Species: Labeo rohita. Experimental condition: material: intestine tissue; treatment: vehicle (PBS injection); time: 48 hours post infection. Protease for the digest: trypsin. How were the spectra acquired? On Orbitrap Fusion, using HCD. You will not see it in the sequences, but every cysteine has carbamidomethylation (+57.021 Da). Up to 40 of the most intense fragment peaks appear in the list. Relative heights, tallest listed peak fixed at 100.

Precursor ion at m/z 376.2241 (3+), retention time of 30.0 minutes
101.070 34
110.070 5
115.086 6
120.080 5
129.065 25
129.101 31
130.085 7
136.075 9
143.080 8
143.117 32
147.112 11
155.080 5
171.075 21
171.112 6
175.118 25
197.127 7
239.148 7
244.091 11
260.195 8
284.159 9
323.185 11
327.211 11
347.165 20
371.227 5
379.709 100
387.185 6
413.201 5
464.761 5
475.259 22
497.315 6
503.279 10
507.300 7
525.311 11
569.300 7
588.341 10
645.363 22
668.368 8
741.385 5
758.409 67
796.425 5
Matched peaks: 147.112 (y1 +K) | 260.195 (y2 +L) | 503.279 (y4 +DQ) | 171.112 (b2 +AV) | 327.211 (b3 +R) | 525.311 (b5 +PT) | 129.101 (y1-H2O) | 130.085 (y1-NH3) | 371.227 (y3-NH3) | 507.300 (b5-H2O) | 143.117 (a2) | 497.315 (a5) | 101.070 (Q immonium)
Peptide matches:
1. AVRPTVDQLK - confident
Share of listed intensity explained: 29%; Bond coverage: 6 of 9; From protein: Fibrinogen beta chain (H4Q32_005524, A0ABQ8N0V5); Protein positions: 114-123; Organism: Labeo rohita; Observed mass: 1125.650 Da; Order not shown by the fragments: A1-V2, P4-T5, D7-Q8